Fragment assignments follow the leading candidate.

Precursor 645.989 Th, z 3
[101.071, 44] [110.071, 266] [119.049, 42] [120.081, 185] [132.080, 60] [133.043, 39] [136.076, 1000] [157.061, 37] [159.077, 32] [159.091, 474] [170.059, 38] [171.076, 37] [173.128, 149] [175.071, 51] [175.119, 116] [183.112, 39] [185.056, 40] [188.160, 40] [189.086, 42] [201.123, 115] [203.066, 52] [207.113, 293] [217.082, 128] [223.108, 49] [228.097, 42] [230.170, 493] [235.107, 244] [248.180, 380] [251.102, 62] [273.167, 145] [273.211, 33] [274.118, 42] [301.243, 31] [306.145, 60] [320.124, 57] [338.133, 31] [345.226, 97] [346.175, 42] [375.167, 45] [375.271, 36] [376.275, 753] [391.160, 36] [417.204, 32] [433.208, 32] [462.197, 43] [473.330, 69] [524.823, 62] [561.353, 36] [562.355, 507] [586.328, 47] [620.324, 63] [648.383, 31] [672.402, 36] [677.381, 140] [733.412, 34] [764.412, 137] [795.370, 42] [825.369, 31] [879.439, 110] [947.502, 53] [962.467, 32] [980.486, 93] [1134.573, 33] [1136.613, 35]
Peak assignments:
376.275	y1+ +K(+229.16)
562.355	y2+ +W
677.381	y3+ +D
764.412	y4+ +S
879.439	y5+ +D
980.486	y6+ +T
235.107	b2+ +YA
306.145	b3+ +A
273.167	y2-NH3++
375.167	b4-H2O+
462.197	b5-H2O+
825.369	b8-H2O+
207.113	a2+
157.061	internal SS-H2O
159.077	internal AS
173.128	internal LS-CO
175.071	internal SS
183.112	internal LS-H2O
185.056	internal DS-H2O
189.086	internal TD-CO
201.123	internal LS
203.066	internal DS
217.082	internal TD
223.108	internal SY-CO
251.102	internal SY
320.124	internal SSY-H2O
338.133	internal SSY
136.076	Imm-Y
159.091	Imm-W
230.170	tag ion
First choice: YAASSYLSLTDSDWK(+229.16)
Est. probability: 99%
PTMs: a TMT 6/10/11-plex tag on K15; Chemical formula: C85[13C]4H131N18[15N]O29; Calculated monoisotopic mass: 1934.9465 Da; Explained intensity: 71%; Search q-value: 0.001; Residues whose order the peaks leave open: Y1-A2, S4-L9

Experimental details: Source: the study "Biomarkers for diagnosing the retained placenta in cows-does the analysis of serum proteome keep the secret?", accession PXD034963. The sample comes from Bos taurus. The sample: material: serum; time: 12-24 h after calving; mixed groups: retained placenta and physiologic puerperium samples plus pooled internal standard. The proteins had been digested by trypsin. Tandem mass spectra were obtained on Q Exactive.